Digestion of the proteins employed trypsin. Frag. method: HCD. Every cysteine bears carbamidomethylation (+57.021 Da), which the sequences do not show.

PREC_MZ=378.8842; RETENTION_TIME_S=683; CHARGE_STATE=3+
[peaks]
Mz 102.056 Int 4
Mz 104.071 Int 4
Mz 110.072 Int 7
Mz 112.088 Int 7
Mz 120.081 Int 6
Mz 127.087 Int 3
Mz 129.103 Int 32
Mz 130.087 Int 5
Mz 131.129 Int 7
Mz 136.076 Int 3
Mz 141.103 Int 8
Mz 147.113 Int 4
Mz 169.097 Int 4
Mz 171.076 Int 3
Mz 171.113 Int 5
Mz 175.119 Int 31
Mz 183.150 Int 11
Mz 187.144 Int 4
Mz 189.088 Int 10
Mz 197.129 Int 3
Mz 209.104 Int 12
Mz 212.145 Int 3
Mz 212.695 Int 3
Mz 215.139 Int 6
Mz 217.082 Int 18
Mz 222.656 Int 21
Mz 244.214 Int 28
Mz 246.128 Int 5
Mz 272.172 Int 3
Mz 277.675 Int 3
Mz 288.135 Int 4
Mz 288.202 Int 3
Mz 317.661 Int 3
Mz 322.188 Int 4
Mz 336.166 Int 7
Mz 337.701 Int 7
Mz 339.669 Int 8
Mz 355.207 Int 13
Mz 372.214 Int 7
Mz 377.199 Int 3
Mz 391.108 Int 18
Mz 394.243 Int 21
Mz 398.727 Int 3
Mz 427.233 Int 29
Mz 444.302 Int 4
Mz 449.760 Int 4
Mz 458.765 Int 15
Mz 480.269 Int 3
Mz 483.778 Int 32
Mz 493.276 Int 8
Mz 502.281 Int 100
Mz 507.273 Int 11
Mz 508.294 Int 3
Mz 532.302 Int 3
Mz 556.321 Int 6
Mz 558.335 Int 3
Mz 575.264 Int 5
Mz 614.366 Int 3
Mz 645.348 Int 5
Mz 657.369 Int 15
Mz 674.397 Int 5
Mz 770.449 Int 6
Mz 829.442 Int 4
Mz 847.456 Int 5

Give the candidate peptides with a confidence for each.
APLGSPSPRPR (0.99)

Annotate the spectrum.
Imm-R-NH3 112.088
a2 141.103
b2 169.097
y1 175.119
y2 272.172
y6^2 355.207
y7^2 398.727
y8^2 427.233
y9^2 483.778
y4-NH3 508.294
y10^2 532.302